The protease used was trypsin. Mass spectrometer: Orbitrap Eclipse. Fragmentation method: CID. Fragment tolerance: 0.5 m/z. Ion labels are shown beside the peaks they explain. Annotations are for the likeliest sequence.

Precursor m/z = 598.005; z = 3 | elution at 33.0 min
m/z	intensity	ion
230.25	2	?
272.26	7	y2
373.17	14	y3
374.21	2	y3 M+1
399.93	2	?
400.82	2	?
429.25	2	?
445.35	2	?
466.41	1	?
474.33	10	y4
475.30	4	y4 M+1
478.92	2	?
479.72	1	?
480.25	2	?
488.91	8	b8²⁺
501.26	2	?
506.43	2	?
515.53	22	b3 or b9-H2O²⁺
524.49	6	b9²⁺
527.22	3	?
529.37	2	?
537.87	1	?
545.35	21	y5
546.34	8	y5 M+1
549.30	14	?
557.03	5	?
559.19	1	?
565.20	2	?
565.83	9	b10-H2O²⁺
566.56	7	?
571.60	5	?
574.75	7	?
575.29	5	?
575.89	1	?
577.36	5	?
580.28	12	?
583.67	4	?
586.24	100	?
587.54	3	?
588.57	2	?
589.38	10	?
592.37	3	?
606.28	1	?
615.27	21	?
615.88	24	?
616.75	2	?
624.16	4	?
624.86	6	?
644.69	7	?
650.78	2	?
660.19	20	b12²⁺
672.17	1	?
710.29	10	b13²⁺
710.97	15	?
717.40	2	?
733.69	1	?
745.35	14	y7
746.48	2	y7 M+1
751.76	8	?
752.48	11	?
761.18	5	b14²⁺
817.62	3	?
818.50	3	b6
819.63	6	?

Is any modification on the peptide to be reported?
Yes. Modification list: a TMT 6/10/11-plex tag on the N-terminus.

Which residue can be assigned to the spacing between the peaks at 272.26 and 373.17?
A gap of 100.91 fits threonine (T), residue mass 101.05.

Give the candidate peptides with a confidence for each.
(+229.16)-IATTTTGTATVATTPR 0.99

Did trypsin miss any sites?
Count: 0.

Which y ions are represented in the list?
y2, y3, y4, y5 and y7.